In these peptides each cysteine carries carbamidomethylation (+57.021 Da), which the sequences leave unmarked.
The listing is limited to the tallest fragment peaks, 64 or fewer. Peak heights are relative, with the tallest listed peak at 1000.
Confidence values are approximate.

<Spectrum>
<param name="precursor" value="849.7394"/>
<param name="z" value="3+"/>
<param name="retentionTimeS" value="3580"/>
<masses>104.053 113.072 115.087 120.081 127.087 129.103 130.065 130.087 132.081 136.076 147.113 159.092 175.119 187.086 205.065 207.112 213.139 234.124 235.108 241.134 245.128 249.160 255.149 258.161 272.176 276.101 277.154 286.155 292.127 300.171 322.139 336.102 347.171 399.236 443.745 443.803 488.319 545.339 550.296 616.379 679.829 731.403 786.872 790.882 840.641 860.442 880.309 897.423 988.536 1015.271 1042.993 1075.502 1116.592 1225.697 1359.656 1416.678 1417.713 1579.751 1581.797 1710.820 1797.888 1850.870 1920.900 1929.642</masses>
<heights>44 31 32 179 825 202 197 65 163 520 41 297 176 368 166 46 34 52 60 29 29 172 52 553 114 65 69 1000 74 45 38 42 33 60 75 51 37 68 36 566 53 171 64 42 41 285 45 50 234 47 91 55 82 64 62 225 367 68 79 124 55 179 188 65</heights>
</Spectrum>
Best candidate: VWLYAGM[Oxidation]MYGNEQKEDAGSLLR
Posterior probability: 70%
Alternative assignments: VWLYAGMM[Oxidation]YGNEQKEDAGSLLR, probability 25%
Same sequence; the site is what is uncertain.
From protein: Small ribosomal subunit protein uS3 (rpsC, A0A0B7H212) | Neutral mass: 2546.196 Da
Identified fragments (best match): 175.119 is y1, 488.319 is y4, 545.339 is y5, 616.379 is y6, 731.403 is y7, 860.442 is y8, 988.536 is y9, 1116.592 is y10, 1579.751 is y14, 1710.820 is y15, 286.155 is b2, 399.236 is b3, 550.296 is y10-NH3^2, 1850.870 is y17-CH4SO, 258.161 is a2, 205.065 is internal GM[Oxidation], 207.112 is internal YA-CO, 235.108 is internal YA, 249.160 is internal LY-CO, 272.176 is internal WL-CO, 276.101 is internal AGM[Oxidation], 277.154 is internal LY, 292.127 is internal YAG, 300.171 is internal WL, 336.102 is internal GM[Oxidation]M, 104.053 is Imm-M, 136.076 is Imm-Y, 159.092 is Imm-W

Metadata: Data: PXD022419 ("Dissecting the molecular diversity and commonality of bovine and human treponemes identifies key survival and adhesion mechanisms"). The peptides result from digestion with trypsin. Recorded on Q Exactive.